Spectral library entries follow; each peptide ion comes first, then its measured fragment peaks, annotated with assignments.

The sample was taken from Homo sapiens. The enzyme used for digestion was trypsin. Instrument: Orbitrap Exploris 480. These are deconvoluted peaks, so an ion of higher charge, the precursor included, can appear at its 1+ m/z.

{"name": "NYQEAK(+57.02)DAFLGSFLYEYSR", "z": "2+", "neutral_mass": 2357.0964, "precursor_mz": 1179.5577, "masses": [175.12, 250.12, 258.11, 262.15, 278.11, 406.17, 425.22, 535.22, 554.26, 606.25, 717.32, 830.41, 906.40, 977.45, 1032.49, 1064.51, 1105.55, 1121.53, 1124.51, 1127.57, 1128.04, 1162.53, 1234.61, 1237.59, 1381.68, 1452.72, 1567.75, 1752.87, 1753.85, 1804.86, 1823.91, 1933.91, 1952.95, 2081.00, 2313.09, 2340.10, 2358.13, 2377.12, 2673.27, 2786.35], "heights": [1.5, 2.0, 1.4, 1.5, 1.3, 2.9, 2.4, 3.1, 2.6, 1.5, 3.4, 2.6, 4.8, 6.7, 2.7, 2.5, 2.4, 14.1, 4.7, 18.4, 2.5, 1.4, 8.7, 4.2, 8.8, 8.5, 14.5, 4.4, 3.0, 1.4, 6.0, 1.6, 4.6, 3.7, 1.6, 12.9, 100.0, 1.2, 2.3, 1.9], "label": ["y1", "a2", "internal QE", "y2", "b2", "b3", "y3", "b4", "y4", "b5", "y5", "y6", "b7", "", "y17-NH3++", "y8", "", "y9", "b9", "", "", "", "y10", "b10", "y11", "y12", "y13", "y14", "", "b15", "y15", "b16", "y16", "y17", "", "", "", "", "", ""]}
Assignment confidence: highly likely, 90%